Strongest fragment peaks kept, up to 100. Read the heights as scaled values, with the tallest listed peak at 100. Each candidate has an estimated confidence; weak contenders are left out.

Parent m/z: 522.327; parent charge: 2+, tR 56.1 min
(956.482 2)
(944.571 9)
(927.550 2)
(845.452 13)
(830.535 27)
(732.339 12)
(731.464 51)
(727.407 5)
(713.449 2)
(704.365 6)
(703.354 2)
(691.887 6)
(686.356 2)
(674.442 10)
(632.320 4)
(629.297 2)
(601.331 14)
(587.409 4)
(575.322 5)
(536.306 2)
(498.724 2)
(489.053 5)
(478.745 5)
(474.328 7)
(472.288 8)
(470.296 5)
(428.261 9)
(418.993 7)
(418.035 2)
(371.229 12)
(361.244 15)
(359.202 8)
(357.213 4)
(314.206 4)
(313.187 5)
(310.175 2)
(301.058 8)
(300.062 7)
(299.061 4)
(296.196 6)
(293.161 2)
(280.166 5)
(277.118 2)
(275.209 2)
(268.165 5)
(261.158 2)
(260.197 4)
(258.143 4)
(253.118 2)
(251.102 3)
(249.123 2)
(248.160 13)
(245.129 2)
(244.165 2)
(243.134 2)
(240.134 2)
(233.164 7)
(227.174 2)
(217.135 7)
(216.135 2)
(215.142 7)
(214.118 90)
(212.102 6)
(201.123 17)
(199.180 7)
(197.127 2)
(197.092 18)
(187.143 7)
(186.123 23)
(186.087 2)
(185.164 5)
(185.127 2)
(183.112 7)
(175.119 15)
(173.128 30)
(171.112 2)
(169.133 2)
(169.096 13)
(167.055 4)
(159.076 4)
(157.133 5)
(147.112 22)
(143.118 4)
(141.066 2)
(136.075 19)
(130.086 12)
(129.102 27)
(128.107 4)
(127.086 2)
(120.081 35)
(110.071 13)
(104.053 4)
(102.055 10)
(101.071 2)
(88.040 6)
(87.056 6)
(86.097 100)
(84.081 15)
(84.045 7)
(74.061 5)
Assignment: VNVGSIIITK
Match confidence: firm, 99%
Modifications: none
Elemental formula: C47H86N12O14
Intensity explained: 53%
Bonds covered: 9 of 9
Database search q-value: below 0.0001
Source protein: Signal recognition particle 54 kDa protein (A0A7M7QI41)
Taxon: Nasonia vitripennis
Residues whose order the peaks leave open: none
Assignments: {"74.061": "immonium T", "84.081": "immonium K-NH3", "86.097": "immonium L/I", "87.056": "immonium N", "129.102": "y1-H2O", "130.086": "y1-NH3", "147.112": "y1", "186.123": "a2", "197.092": "b2-NH3", "199.180": "int(II-CO)", "214.118": "b2", "227.174": "int(II)", "240.134": "int(GSI-H2O)", "248.160": "y2", "258.143": "int(GSI)", "313.187": "b3", "357.213": "int(VGSI)", "361.244": "y3", "371.229": "int(GSII)", "474.328": "y4", "587.409": "y5", "674.442": "y6", "713.449": "y7-H2O", "731.464": "y7", "830.535": "y8", "927.550": "y9-NH3", "944.571": "y9"}
Probable co-eluting peptide: VTLMEIPSR, charge 2, m/z 523.29; its peaks: y1 175.119, b2 201.123, b3 314.206, y3 359.202, y4 472.288, y5 601.331, y7 845.452

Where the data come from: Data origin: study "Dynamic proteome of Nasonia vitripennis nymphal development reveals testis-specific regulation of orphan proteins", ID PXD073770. The sample was sourced from Nasonia vitripennis. Digestion enzyme: trypsin. Mass spectrometer: Q Exactive HF.